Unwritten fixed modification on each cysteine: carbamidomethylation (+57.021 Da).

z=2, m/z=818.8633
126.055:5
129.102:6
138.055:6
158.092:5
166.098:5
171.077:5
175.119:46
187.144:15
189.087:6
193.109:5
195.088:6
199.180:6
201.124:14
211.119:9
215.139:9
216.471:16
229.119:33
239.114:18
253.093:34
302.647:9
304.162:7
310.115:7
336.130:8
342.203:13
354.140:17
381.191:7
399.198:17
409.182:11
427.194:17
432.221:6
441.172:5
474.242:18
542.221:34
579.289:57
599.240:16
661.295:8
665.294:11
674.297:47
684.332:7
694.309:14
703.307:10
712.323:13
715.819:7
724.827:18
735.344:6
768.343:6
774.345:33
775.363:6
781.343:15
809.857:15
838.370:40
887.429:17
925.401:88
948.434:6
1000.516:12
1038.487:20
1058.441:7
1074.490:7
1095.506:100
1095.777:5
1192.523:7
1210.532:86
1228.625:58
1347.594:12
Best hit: TSTHDGLSGSDFQER
Estimated confidence: high, 99%
Alternative assignments: none close
Formula: C66H101N21O28
Calculated monoisotopic mass: 1635.7125 Da
Precursor mass error: -0.3 ppm
Matched intensity: 71%
Bonds covered: 13 of 14
Source protein: Calcium-transporting ATPase (EmuJ_001191500, A0A068XUQ1)
Residues: 58-72
Peak labels:
175.12  y1
304.16  y2
432.22  y3
579.29  y4
781.34  y6
838.37  y7
925.40  y8
1038.49  y9
1095.51  y10
1210.53  y11
1347.59  y12
674.30  y12++
724.83  y13++
768.34  y14++
189.09  b2
427.19  b4
542.22  b5
599.24  b6
712.32  b7
1058.44  b11
158.09  y1-NH3
1192.52  y11-H2O
665.29  y12-H2O++
715.82  y13-H2O++
171.08  b2-H2O
409.18  b4-H2O
399.20  a4
684.33  a7
809.86  parent-H2O++
201.12  internal-LS
211.12  internal-TH-CO
239.11  internal-TH
253.09  internal-HD
310.12  internal-HDG
336.13  internal-THD-H2O
354.14  internal-THD
441.17  internal-STHD

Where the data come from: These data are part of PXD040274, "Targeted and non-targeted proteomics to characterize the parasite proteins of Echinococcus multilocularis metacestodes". The sample originates from Echinococcus multilocularis. The sample: material: metacestode vesicle tissue; method: nanoLC C18, Q Exactive, data-dependent label-free. Proteolysis: trypsin. Fragmentation was carried out by HCD.